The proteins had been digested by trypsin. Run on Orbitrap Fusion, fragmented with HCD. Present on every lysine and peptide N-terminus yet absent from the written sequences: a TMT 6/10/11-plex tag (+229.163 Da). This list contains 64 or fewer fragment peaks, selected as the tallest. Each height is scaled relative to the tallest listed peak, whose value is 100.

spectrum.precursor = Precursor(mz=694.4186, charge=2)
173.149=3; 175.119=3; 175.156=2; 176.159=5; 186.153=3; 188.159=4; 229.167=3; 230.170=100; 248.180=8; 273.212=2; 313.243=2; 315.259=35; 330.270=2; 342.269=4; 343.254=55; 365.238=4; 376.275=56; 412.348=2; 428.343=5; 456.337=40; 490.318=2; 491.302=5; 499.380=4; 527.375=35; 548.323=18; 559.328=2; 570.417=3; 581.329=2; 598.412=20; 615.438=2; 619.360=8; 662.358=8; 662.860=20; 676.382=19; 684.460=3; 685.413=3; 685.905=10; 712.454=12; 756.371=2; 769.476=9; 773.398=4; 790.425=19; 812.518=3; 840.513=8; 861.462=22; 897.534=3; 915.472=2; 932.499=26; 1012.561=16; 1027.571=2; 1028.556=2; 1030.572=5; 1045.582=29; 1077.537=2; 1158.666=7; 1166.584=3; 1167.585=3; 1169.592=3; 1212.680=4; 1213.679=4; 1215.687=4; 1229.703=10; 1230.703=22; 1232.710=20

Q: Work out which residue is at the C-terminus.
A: It is lysine (K).

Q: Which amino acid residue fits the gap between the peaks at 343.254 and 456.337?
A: The gap comes to 113.083. The residue that fits is leucine or isoleucine (L/I), residue mass 113.084.

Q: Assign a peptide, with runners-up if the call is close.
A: {"ILAANGAGDK": "99%"}

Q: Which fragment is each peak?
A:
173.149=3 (?); 175.119=3 (?); 175.156=2 (?); 176.159=5 (?); 186.153=3 (?); 188.159=4 (?); 229.167=3 (?); 230.170=100 (whole tag); 248.180=8 (?); 273.212=2 (?); 313.243=2 (?); 315.259=35 (a1); 330.270=2 (?); 342.269=4 (?); 343.254=55 (b1); 365.238=4 (?); 376.275=56 (y1); 412.348=2 (?); 428.343=5 (a2); 456.337=40 (b2); 490.318=2 (?); 491.302=5 (y2); 499.380=4 (a3); 527.375=35 (b3); 548.323=18 (y3); 559.328=2 (?); 570.417=3 (a4); 581.329=2 (?); 598.412=20 (b4); 615.438=2 (?); 619.360=8 (y4); 662.358=8 (?); 662.860=20 (?); 676.382=19 (y5); 684.460=3 (a5); 685.413=3 (precursor-H2O 2+); 685.905=10 (precursor-NH3 2+); 712.454=12 (b5); 756.371=2 (?); 769.476=9 (b6); 773.398=4 (y6-NH3); 790.425=19 (y6); 812.518=3 (a7); 840.513=8 (b7); 861.462=22 (y7); 897.534=3 (b8); 915.472=2 (y8-NH3); 932.499=26 (y8); 1012.561=16 (b9); 1027.571=2 (y9-H2O); 1028.556=2 (y9-NH3); 1030.572=5 (?); 1045.582=29 (y9); 1077.537=2 (?); 1158.666=7 (?); 1166.584=3 (?); 1167.585=3 (?); 1169.592=3 (?); 1212.680=4 (?); 1213.679=4 (?); 1215.687=4 (?); 1229.703=10 (?); 1230.703=22 (?); 1232.710=20 (?)

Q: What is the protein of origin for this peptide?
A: Protein arginine N-methyltransferase 7 (Art7, Q9W1V1), residues 106 to 115.